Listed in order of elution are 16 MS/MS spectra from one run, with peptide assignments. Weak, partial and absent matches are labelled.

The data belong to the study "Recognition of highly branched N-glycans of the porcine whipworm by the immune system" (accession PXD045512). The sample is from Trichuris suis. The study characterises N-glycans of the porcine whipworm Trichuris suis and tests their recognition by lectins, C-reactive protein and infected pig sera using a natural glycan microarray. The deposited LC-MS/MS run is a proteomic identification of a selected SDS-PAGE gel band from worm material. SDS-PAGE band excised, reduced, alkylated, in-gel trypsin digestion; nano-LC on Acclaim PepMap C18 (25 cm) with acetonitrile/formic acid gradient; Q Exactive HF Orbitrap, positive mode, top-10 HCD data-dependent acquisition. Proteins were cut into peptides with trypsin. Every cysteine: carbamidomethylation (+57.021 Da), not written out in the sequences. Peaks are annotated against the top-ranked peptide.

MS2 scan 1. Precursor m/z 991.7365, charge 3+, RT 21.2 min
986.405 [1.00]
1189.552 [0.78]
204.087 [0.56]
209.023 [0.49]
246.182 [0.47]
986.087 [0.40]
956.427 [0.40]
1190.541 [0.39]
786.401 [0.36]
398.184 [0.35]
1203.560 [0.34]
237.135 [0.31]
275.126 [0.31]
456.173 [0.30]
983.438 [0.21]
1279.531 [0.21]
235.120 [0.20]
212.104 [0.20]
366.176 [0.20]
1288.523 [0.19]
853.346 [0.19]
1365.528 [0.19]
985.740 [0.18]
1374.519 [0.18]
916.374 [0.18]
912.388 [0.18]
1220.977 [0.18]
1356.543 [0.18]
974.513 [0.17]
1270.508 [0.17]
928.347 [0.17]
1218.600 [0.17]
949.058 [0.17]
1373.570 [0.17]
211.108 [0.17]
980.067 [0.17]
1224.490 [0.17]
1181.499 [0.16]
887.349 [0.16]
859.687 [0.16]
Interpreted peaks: none
Likeliest peptide: no reliable match

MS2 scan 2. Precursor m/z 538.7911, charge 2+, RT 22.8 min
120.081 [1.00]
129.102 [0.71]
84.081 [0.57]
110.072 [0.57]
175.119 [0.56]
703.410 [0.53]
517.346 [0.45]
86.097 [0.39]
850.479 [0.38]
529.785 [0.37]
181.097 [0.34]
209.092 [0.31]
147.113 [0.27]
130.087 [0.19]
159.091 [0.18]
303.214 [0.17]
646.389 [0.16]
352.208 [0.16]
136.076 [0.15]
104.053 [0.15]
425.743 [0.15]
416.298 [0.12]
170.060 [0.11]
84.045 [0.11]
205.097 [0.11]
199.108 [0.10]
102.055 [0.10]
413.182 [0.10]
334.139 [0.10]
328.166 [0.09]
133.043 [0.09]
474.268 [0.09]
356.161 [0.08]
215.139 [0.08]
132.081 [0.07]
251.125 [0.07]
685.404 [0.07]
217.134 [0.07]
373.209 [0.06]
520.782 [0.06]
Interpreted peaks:
84.045,E-H2O immonium
84.081,K-NH3 immonium
86.097,L/I immonium
102.055,a1
120.081,F immonium
175.119,y1
199.108,a2
205.097,int FG
209.092,b2-H2O
215.139,int TI
303.214,y2
334.139,int FGE
352.208,y6²⁺
356.161,b3-H2O
413.182,b4-H2O
416.298,y3
425.743,y7²⁺
474.268,y8²⁺
517.346,y4
529.785,precursor-H2O²⁺
646.389,y5
685.404,y6-H2O
703.410,y6
850.479,y7
Likeliest peptide: EPFGETIKR
Confidence: 99%
Modifications: none
Elemental formula: C48H77N13O15
Monoisotopic mass: 1075.5662 Da
Intensity explained: 66%
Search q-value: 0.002

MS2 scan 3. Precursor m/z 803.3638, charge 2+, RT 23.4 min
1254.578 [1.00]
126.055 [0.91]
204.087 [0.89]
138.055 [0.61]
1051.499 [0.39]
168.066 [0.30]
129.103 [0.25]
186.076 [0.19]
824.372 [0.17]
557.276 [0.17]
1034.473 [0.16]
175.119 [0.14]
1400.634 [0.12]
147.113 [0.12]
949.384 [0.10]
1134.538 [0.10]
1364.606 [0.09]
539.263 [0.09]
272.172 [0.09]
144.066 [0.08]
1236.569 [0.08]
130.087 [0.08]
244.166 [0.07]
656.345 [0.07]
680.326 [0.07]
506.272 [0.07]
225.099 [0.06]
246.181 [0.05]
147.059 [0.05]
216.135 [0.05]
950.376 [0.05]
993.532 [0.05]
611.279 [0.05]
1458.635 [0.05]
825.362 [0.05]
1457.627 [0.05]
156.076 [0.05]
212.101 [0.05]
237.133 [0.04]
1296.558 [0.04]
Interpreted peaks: none
Likeliest peptide: not identified

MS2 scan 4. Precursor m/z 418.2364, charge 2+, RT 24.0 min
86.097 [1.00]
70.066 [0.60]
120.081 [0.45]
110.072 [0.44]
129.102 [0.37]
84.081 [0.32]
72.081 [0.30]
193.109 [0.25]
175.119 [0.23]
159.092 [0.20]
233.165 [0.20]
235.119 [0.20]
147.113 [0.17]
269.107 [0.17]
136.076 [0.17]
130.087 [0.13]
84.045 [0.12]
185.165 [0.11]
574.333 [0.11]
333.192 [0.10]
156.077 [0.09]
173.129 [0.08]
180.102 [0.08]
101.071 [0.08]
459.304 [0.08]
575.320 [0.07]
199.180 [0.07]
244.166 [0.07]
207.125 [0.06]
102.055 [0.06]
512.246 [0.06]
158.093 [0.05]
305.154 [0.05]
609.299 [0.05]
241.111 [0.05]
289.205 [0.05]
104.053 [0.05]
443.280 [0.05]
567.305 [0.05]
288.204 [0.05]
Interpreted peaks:
70.066,P immonium
86.097,L/I immonium
136.076,Y immonium
158.093,y1-NH3
175.119,y1
199.180,a2
305.154,y5²⁺
512.246,y4
574.333,b5
609.299,y5
Likeliest peptide: LIPYSSR
Confidence: 35%
Not ruled out: LLPYSSR (35%); anything else (30%)
The sequence fits with Ile and with Leu.

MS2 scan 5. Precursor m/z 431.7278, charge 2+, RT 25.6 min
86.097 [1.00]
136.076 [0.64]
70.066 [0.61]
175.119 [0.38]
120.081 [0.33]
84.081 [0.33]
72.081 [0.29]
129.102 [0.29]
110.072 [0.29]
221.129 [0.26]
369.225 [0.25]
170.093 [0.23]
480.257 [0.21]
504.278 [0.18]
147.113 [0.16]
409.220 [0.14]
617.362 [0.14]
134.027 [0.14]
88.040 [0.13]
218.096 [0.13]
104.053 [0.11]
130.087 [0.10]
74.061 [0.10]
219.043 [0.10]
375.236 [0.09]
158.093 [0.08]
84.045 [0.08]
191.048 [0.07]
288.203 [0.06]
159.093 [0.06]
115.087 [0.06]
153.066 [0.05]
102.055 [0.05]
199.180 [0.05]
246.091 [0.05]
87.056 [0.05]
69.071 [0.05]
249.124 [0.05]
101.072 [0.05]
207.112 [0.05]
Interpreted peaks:
84.045,E-H2O immonium
86.097,L/I immonium
87.056,a1
102.055,E immonium
104.053,M immonium
158.093,y1-NH3
175.119,y1
218.096,a2
246.091,b2
288.203,y2
375.236,y3
504.278,y4
617.362,y5
Likeliest peptide: NMIESIR
Confidence: 90%
Modifications: none
Elemental formula: C35H63N11O12S
Monoisotopic mass: 861.4378 Da
Intensity explained: 32%
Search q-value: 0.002
Protein match: Uncharacterized protein (M513_00271, A0A085MPG2)
Taxon: Trichuris suis

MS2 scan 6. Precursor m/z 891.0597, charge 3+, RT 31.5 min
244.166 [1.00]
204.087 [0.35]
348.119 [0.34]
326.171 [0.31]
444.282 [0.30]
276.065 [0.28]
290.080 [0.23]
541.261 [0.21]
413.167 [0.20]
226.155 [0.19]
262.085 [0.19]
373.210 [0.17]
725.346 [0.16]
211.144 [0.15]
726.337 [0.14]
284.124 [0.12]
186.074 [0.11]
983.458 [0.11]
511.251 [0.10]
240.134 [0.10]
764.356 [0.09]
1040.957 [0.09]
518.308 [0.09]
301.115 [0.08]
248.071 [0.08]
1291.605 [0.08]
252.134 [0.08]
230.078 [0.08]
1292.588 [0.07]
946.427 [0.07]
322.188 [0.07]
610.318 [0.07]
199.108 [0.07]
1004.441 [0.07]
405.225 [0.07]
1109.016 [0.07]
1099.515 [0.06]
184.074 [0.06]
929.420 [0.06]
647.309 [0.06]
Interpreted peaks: none
Likeliest peptide: none found

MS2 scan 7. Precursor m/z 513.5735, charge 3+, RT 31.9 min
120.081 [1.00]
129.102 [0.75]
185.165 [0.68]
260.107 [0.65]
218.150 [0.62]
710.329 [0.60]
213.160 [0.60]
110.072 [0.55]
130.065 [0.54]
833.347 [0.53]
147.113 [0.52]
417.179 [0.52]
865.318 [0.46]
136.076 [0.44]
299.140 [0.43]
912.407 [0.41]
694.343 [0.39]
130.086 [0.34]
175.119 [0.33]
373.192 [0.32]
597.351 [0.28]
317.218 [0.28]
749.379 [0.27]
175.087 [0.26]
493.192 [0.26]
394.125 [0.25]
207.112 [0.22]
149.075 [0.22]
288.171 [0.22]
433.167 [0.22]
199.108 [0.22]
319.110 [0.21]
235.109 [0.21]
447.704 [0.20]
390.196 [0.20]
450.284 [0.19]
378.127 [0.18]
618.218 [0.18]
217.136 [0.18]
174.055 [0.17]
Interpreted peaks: none
Likeliest peptide: none found

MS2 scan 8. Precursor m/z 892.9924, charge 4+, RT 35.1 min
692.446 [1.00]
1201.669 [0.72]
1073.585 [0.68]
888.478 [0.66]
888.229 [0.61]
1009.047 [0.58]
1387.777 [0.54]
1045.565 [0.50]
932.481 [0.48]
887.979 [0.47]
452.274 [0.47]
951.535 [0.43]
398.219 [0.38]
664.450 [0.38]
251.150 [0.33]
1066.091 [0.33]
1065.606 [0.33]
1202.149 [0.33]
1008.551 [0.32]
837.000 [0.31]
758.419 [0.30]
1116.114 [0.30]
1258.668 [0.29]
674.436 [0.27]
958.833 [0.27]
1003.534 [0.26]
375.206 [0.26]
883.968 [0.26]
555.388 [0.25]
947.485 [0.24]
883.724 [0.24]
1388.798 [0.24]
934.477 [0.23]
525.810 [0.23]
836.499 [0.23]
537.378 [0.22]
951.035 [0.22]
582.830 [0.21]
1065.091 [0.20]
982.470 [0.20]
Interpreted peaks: none
Likeliest peptide: unidentified

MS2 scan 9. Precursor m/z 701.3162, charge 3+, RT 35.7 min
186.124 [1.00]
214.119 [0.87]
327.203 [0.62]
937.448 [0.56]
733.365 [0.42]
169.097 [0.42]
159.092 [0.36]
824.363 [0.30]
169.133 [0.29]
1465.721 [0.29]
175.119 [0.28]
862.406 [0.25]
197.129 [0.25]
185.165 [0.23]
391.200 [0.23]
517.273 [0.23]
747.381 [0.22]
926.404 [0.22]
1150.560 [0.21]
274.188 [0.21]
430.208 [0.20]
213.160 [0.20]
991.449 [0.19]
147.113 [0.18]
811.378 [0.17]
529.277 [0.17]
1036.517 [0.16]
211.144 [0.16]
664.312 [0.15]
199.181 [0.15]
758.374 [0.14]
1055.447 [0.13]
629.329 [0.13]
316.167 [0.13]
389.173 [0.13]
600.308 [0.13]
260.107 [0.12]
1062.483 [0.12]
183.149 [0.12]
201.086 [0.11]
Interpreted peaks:
175.119,y1
274.188,y2
517.273,y4
600.308,y5-CH4SO
629.329,b5-H2O
664.312,y5
747.381,y6-CH4SO
758.374,b6-H2O
811.378,y6
862.406,y7-CH4SO
926.404,y7
991.449,y8-CH4SO
1055.447,y8
1062.483,y9-CH4SO
Likeliest peptide: ELKEFEEAAEDFM[+15.9949]NEVR
Confidence: 90%
Modifications: oxidation on M13
Elemental formula: C90H136N22O34S
Monoisotopic mass: 2100.9310 Da
Intensity explained: 25%
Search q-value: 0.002

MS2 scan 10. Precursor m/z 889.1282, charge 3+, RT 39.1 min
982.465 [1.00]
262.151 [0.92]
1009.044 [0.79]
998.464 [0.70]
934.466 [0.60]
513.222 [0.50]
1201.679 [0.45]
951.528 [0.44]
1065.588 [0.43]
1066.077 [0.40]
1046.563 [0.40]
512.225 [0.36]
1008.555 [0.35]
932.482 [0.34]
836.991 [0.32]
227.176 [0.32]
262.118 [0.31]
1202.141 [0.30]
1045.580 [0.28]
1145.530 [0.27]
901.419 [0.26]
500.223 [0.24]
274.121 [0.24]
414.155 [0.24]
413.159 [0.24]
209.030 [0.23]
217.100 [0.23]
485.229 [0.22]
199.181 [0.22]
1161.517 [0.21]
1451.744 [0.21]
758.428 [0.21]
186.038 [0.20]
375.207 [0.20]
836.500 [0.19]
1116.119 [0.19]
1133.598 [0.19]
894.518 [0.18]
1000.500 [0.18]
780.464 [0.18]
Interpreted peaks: none
Likeliest peptide: no peptide assigned

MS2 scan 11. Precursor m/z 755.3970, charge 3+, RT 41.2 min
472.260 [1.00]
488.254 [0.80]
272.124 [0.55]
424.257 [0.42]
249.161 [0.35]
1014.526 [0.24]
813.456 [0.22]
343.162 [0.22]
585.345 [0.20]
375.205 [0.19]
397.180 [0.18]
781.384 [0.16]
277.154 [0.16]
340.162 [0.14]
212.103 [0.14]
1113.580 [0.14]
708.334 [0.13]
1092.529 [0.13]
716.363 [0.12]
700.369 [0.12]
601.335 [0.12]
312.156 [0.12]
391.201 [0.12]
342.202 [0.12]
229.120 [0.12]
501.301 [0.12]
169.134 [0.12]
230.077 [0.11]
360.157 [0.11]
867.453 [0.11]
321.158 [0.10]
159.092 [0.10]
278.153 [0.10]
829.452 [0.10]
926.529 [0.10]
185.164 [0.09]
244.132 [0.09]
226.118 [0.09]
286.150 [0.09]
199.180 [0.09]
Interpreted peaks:
244.132,a3
272.124,b3
278.153,y2
312.156,int PVD
340.162,int PNQ
342.202,int LLD
375.205,y3
397.180,int GPNQ
472.260,y4
585.345,y5
700.369,y6
781.384,b8
813.456,y7
926.529,y8
1092.529,b11
Likeliest peptide: GDVLGPNQPVDM[+15.9949]VLLDIPPMK
Confidence: 99%
Modifications: oxidation on M12
Elemental formula: C100H166N24O31S2
Monoisotopic mass: 2263.1592 Da
Intensity explained: 44%
Protein match: Malate dehydrogenase (M513_08209, A0A085N797)
Taxon: Trichuris suis

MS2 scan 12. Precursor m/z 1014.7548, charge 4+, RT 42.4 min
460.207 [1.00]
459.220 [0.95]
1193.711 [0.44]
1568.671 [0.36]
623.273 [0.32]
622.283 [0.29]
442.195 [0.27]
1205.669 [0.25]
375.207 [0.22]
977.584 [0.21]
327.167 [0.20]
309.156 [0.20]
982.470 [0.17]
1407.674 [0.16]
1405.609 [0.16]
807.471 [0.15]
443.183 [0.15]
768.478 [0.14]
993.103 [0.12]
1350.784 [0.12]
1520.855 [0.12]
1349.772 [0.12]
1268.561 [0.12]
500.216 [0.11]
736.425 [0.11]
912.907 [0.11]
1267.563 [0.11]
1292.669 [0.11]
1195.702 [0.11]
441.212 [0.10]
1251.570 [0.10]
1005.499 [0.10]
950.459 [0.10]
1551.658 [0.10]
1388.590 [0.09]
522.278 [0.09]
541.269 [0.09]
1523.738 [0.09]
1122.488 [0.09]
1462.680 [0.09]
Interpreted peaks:
736.425,y6
807.471,y7
977.584,y9
1205.669,y11
1292.669,y12
Likeliest peptide: SSLTTETGYMHIQATKPDSIGVAM[+15.9949]IDSPMGLAAYILEK
Confidence: 35%
Not ruled out: SSLTTETGYM[+15.9949]HIQATKPDSIGVAMIDSPMGLAAYILEK (25%); anything else (40%)
Same sequence; the site is what is uncertain.

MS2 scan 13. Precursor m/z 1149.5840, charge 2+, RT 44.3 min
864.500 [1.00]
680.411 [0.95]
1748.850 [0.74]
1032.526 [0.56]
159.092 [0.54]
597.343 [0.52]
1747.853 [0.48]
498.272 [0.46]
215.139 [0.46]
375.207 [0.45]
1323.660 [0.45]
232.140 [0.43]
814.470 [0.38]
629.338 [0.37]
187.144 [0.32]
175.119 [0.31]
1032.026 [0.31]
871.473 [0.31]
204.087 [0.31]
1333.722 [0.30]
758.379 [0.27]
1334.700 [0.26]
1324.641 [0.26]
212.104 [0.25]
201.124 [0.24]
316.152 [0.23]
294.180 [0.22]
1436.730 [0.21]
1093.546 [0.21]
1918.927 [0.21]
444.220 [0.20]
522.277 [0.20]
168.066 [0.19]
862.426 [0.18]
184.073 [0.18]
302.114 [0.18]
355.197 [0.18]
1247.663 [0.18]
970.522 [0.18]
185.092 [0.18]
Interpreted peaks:
187.144,a2
215.139,b2
294.180,y2
498.272,y4
597.343,y5
862.426,b8
864.500,y8
1093.546,y10
1323.660,y12
1436.730,y13
Likeliest peptide: TLLSADNFITENDPAVVGFFK
Confidence: 90%
Modifications: none
Elemental formula: C106H160N24O33
Monoisotopic mass: 2297.1580 Da
Intensity explained: 29%
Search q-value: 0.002

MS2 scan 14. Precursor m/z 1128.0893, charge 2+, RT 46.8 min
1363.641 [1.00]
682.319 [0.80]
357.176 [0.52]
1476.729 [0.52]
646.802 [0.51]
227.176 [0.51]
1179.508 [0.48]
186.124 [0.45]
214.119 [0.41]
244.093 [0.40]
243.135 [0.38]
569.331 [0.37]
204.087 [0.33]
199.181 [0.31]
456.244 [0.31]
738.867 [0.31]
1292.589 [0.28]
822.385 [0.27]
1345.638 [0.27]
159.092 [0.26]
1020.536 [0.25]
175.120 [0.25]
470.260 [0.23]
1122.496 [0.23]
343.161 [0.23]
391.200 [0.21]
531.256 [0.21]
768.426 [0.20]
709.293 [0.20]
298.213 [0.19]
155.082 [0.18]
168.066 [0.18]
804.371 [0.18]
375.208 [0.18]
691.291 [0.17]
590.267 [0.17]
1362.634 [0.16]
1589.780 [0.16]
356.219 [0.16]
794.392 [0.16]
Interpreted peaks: none
Likeliest peptide: none found

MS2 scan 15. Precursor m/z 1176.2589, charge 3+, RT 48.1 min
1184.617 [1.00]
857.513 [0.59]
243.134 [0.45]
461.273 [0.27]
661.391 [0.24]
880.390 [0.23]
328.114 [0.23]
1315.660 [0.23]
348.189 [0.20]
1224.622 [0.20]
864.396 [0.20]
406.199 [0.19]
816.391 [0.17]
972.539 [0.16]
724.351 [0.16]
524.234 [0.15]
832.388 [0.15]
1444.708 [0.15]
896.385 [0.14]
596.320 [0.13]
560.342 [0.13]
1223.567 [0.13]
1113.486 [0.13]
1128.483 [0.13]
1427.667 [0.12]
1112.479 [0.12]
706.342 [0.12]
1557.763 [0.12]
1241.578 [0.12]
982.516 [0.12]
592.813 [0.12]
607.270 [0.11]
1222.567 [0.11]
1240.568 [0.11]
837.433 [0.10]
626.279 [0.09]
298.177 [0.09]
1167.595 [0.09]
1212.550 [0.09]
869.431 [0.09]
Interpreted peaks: none
Likeliest peptide: no peptide assigned

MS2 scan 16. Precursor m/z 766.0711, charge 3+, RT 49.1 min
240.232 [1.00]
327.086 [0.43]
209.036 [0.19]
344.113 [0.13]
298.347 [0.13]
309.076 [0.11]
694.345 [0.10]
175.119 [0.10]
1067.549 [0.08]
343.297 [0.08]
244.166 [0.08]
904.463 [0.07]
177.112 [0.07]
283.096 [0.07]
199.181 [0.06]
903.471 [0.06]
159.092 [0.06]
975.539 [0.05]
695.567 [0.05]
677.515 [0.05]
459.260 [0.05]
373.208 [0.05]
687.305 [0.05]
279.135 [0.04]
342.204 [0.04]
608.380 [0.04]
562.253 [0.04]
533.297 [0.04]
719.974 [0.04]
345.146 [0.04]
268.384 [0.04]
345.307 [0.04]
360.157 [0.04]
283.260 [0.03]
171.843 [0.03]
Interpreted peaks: none
Likeliest peptide: not identified